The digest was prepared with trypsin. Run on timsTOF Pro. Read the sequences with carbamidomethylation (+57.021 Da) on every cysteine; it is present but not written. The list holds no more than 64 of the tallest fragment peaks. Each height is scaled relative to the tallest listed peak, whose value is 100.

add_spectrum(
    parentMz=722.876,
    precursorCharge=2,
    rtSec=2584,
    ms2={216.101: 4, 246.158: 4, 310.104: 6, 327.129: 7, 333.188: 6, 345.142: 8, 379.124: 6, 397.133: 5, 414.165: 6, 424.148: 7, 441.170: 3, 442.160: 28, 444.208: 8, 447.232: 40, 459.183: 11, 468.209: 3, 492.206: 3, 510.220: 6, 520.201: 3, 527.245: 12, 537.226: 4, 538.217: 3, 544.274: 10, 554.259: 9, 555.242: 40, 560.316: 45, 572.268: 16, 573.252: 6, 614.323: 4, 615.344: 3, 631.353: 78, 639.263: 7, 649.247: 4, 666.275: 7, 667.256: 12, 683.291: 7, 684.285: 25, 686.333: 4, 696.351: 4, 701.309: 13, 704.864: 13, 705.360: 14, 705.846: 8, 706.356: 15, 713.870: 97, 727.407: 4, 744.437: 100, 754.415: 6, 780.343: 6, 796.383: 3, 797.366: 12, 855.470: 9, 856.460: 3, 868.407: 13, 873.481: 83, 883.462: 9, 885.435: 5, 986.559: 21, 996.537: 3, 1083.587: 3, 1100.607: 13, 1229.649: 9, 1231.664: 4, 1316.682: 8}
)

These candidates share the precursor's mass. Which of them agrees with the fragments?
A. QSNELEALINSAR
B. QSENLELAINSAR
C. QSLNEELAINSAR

Answer: B

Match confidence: 99%
Ion assignments: 246.158 y2, 333.188 y3, 447.232 y4, 560.316 y5, 631.353 y6, 744.437 y7, 873.481 y8, 986.559 y9, 1100.607 y10, 1229.649 y11, 1316.682 y12, 216.101 b2, 345.142 b3, 459.183 b4, 572.268 b5, 701.309 b6, 885.435 b8, 614.323 y6-NH3, 727.407 y7-NH3, 855.470 y8-H2O, 856.460 y8-NH3, 1083.587 y10-NH3, 327.129 b3-H2O, 441.170 b4-H2O, 442.160 b4-NH3, 554.259 b5-H2O, 555.242 b5-NH3, 684.285 b6-NH3, 796.383 b7-H2O, 797.366 b7-NH3, 868.407 b8-NH3, 544.274 a5, 713.870 precursor-H2O^2, 444.208 internal SENL